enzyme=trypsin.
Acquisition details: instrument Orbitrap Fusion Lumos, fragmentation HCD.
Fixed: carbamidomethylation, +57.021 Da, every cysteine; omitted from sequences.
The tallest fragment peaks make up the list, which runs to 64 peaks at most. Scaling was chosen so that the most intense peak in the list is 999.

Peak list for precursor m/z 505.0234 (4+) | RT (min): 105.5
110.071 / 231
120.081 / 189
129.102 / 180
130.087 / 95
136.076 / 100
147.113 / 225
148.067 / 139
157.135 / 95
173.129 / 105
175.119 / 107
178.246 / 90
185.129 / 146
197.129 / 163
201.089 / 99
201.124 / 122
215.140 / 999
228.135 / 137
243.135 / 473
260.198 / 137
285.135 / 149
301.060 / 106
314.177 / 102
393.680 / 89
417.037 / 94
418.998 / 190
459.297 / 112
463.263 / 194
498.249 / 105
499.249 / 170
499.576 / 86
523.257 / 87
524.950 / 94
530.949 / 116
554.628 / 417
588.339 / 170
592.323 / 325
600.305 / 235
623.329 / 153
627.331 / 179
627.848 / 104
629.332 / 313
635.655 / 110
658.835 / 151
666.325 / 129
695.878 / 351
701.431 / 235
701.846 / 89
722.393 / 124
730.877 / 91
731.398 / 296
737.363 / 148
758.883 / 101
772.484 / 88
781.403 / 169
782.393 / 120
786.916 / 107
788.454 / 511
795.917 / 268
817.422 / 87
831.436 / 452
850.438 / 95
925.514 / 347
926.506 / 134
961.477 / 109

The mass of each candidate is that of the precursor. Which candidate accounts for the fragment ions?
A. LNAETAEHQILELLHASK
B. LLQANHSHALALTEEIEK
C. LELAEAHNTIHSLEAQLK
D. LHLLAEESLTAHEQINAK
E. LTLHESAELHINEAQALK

C, i.e. LELAEAHNTIHSLEAQLK.

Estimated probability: 0.99
Matched peaks: 215.140 = a2, 788.454 = y7, 243.135 = b2, 831.436 = y15^2, 554.628 = y15^3, 695.878 = y12^2, 925.514 = y8, 592.323 = y16^3, 731.398 = y13^2, 795.917 = y14^2, 110.071 = imm(H), 147.113 = y1, 463.263 = y8^2, 129.102 = y1-H2O, 588.339 = y5, 658.835 = b12^2, 185.129 = internal-LA, 260.198 = y2, 722.393 = y13-H2O^2, 201.124 = internal-SL, 530.949 = y14^3, 459.297 = y4, 961.477 = b9-H2O, 786.916 = y14-H2O^2, 173.129 = internal-SL-CO, 201.089 = internal-AE, 130.087 = y1-NH3, 157.135 = internal-LA-CO